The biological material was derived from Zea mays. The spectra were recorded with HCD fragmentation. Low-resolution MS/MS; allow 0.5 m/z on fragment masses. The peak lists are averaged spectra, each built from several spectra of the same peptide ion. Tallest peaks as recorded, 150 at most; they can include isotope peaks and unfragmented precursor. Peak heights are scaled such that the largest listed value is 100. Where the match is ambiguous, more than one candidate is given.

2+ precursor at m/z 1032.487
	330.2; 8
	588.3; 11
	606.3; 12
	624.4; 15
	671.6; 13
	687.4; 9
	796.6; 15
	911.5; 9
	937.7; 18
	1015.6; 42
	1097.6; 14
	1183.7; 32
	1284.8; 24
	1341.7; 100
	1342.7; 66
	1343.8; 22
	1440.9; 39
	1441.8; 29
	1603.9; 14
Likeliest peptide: TTEEYVGTSWDELQHIR - 0.90
PTMs: none; Formula: C90H134N24O32; Calculated monoisotopic mass: 2062.9596 Da; Share of listed intensity explained: 70%; Bond coverage: 5 of 16; Order taken from the database: T1-E4, S9-R17
Fragment ions:
| m/z | ion |
|---|---|
| 606.3 | b_5-H2O |
| 624.4 | b_5 |
| 671.6 | y_11++ |
| 1183.7 | y_9 |
| 1284.8 | y_10 |
| 1341.7 | y_11 |
| 1342.7 | y_11 isotope |
| 1440.9 | y_12 |
| 1441.8 | y_12 isotope |
| 1603.9 | y_13 |